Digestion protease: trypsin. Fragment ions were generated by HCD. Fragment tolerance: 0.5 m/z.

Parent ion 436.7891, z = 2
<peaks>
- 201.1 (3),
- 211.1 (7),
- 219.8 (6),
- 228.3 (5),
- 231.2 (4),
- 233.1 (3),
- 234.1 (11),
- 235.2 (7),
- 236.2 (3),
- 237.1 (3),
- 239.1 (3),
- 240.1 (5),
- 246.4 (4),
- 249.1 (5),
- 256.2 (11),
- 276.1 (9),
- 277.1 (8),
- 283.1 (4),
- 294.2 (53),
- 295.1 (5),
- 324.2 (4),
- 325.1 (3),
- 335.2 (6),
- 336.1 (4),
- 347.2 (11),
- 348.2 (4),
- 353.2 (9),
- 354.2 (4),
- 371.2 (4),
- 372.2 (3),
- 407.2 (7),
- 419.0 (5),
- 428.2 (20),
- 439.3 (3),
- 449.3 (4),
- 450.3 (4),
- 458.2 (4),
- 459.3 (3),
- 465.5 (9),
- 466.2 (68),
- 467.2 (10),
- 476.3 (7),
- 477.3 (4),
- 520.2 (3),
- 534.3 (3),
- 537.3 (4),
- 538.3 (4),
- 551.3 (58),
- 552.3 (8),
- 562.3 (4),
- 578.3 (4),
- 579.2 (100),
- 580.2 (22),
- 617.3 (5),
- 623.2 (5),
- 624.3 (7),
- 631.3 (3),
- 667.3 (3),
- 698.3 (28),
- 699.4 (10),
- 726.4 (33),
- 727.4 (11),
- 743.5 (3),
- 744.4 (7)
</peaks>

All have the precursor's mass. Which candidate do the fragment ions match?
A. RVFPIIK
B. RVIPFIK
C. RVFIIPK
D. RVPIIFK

The answer is D, RVPIIFK. Number of matched b and y ions: 4 for A, 6 for B, 4 for C and 10 for D.

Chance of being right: 99%
Identified fragments:
m/z 294.2: y2 +FK
m/z 407.2: y3 +I
m/z 520.2: y4 +I
m/z 617.3: y5 +P
m/z 256.2: b2 +RV
m/z 353.2: b3 +P
m/z 466.2: b4 +I
m/z 579.2: b5 +I
m/z 726.4: b6 +F
m/z 276.1: y2-H2O
m/z 239.1: b2-NH3
m/z 335.2: b3-H2O
m/z 449.3: b4-NH3
m/z 562.3: b5-NH3
m/z 467.2: b4 iso1
m/z 580.2: b5 iso1
m/z 727.4: b6 iso1